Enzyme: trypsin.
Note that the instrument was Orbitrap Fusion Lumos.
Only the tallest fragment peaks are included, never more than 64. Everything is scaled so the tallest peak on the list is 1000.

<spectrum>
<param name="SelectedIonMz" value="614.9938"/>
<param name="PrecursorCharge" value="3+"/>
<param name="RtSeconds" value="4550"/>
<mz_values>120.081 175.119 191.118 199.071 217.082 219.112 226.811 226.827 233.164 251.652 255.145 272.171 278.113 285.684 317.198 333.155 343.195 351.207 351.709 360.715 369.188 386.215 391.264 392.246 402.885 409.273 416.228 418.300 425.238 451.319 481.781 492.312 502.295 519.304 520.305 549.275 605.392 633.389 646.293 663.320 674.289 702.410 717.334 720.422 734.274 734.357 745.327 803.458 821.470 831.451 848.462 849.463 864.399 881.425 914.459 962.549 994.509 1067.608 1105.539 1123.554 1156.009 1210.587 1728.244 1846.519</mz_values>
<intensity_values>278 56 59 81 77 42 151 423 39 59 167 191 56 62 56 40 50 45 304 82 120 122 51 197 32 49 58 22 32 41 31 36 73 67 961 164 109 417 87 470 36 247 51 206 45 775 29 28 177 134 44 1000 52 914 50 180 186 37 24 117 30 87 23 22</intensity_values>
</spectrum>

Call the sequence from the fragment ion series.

The precursor at m/z 614.9938, charge 3+, has a neutral mass of 1841.960 Da.

y ladder as read from the C-terminus, with water plus a proton (19.018) as the base:
y1 175.119: +156.101 = R
y2 272.171: +97.052 = P
y3 386.215: +114.044 = N
y4 549.275: +163.060 = Y
y5 663.320: +114.045 = N
y6 734.357: +71.037 = A
y7 881.425: +147.068 = F
y8 994.509: +113.084 = L/I
y9 1123.554: +129.045 = E
y10 1210.587: +87.033 = S
Gap from the last y ion to MH+: 632.38 = a gap, not read here

The b ladder begins at 1.007 (a proton) and is read from the N-terminus:
b1 392.246: +391.239 = S with the terminal +304.21
b2 520.305: +128.059 = Q
b3 633.389: +113.084 = L/I
b4 720.422: +87.033 = S
b5 849.463: +129.041 = E
b6 962.549: +113.086 = L/I

The peptide assignment is (+304.21)-SQISEIFANYNPR, for which the calculated mass is 1841.960 Da. Note that the steps do not separate L from I.

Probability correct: 99%
Peak identities:
849.463	b5
520.305	b2
881.425	y7
734.357	y6
663.320	y5
633.389	b3
120.081	immonium F
702.410	b4-H2O
720.422	b4
392.246	b1
272.171	y2
994.509	y8
962.549	b6
821.470	a5
255.145	y2-NH3
549.275	y4
831.451	b5-H2O
386.215	y3
369.188	y3-NH3
1123.554	y9
605.392	a3
646.293	y5-NH3
1210.587	y10
199.071	int(SE-H2O)
217.082	int(SE)
502.295	b2-H2O
191.118	int(FA-CO)
278.113	int(NY)
175.119	y1
864.399	y7-NH3
717.334	y6-NH3
219.112	int(FA)
333.155	int(FAN)
492.312	a2
1105.539	y9-H2O